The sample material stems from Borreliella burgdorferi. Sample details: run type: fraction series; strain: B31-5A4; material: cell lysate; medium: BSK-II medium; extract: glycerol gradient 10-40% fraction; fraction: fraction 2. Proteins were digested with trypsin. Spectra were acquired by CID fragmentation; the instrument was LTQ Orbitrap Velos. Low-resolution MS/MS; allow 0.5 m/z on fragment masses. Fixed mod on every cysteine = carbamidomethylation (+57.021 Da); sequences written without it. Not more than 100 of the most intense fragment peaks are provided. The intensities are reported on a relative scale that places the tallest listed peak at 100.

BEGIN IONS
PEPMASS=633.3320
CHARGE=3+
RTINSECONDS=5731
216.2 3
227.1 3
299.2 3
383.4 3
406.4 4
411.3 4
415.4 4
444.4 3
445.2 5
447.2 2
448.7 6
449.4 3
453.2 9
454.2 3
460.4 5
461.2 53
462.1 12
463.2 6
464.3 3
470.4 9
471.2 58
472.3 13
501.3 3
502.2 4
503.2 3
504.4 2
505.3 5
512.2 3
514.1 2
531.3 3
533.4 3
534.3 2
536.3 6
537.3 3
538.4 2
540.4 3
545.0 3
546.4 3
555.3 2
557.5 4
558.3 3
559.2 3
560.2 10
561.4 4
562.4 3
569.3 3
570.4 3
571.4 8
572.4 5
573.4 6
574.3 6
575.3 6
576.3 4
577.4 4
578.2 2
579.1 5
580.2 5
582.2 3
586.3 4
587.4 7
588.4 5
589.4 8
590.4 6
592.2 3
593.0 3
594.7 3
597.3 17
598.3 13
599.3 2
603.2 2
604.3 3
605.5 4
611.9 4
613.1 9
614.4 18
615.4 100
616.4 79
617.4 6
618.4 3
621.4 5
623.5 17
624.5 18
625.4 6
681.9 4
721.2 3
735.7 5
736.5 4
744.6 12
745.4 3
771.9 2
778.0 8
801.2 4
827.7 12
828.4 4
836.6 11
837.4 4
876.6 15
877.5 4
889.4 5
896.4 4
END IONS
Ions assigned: 536.3 -> y4, 623.5 -> y5, 896.4 -> y7, 614.4 -> y10 2+, 744.6 -> y12 2+, 836.6 -> y14 2+, 411.3 -> b4, 889.4 -> b8, 876.6 -> b15 2+, 537.3 -> y4 isotope
Peptide: LLAIPYAFLCISCQTK 90%
Modifications: only the fixed ones
Precursor mass error: -5.3 ppm
Share of listed intensity explained: 12%
Protein: DnaK suppressor, putative (BB_0168, O51190)
Residues: 103-118
Taxon: Borreliella burgdorferi
Precursor neutral mass: 1896.974 Da